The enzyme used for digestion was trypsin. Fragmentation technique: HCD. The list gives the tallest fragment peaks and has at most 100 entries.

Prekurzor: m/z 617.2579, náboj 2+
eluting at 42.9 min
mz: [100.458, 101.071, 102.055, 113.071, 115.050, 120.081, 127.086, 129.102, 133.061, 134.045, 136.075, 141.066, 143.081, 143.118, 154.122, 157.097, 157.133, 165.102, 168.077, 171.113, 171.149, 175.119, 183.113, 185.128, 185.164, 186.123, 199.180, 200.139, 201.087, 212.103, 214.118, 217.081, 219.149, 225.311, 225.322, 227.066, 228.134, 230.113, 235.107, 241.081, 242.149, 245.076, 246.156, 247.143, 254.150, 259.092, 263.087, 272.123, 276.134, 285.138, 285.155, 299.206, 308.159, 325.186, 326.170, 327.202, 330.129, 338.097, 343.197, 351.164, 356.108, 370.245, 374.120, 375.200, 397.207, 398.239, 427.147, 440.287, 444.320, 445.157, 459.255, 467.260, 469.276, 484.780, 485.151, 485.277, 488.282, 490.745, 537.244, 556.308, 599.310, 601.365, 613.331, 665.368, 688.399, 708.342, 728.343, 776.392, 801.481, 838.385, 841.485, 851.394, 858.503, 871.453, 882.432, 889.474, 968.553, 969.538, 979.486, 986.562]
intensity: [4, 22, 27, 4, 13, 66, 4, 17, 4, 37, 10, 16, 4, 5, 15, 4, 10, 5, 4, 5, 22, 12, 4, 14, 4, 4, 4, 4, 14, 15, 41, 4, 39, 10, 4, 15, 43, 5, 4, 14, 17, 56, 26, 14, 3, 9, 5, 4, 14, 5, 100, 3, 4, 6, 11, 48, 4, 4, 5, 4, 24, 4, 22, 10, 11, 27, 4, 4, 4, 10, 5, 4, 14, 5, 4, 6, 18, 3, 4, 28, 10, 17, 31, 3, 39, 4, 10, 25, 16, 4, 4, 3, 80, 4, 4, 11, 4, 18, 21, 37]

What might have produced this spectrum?
  (+43.01)-ALGLAEEDEED - 0.90

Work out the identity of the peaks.
102.055 imm E | 115.050 b(1) | 134.045 y(1) | 200.139 a(2) | 228.134 b(2) | 242.149 int(GLA) | 245.076 y(2)-H2O | 263.087 y(2) | 285.155 b(3) | 330.129 int(AEE) | 370.245 a(4) | 374.120 y(3)-H2O | 398.239 b(4) | 445.157 int(AEED) | 469.276 b(5)

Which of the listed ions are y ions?
y1 and y2.

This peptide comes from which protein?
Metaxin-1 (Mtx1, P47802), residues 307 to 317.